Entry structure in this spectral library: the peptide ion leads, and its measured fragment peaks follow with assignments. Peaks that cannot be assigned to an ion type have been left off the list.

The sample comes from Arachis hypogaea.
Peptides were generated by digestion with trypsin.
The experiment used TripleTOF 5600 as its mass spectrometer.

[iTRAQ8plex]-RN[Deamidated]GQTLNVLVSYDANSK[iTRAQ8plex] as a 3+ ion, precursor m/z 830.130
136.074 | 13 <Y immonium>
451.324 | 17 <y1+>
538.342 | 16 <y2+>
576.343 | 14 <b2+>
594.833 | 66 <b8++>
651.384 | 50 <b9++>
700.918 | 23 <b10++>
723.421 | 14 <y4+>
744.424 | 12 <b11++>
838.466 | 20 <y5+>
862.466 | 12 <b5+>
1001.531 | 12 <y6+>
1088.571 | 38 <y7+>
1089.585 | 100 <b7+>
1170.644 | 10 <b8-H2O+>
1187.605 | 20 <y8+>
1301.753 | 12 <b9+>
1469.828 | 18 <b11-H2O+>
Match confidence: firm, 98%

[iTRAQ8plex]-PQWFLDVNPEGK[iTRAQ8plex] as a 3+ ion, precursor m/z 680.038
159.090 | 56 <W immonium>
227.102 | 22 <internal-PE>
284.125 | 13 <internal-PEG>
305.210 | 44 <cleaved tag>
451.313 | 35 <y1+>
508.333 | 73 <y2+>
530.316 | 100 <b2+>
637.380 | 16 <y3+>
716.392 | 71 <b3+>
716.416 | 59 <y4-H2O+>
734.442 | 71 <y4+>
863.473 | 33 <b4+>
1091.600 | 27 <b6+>
1304.704 | 16 <b8+>
Match confidence: firm, 99%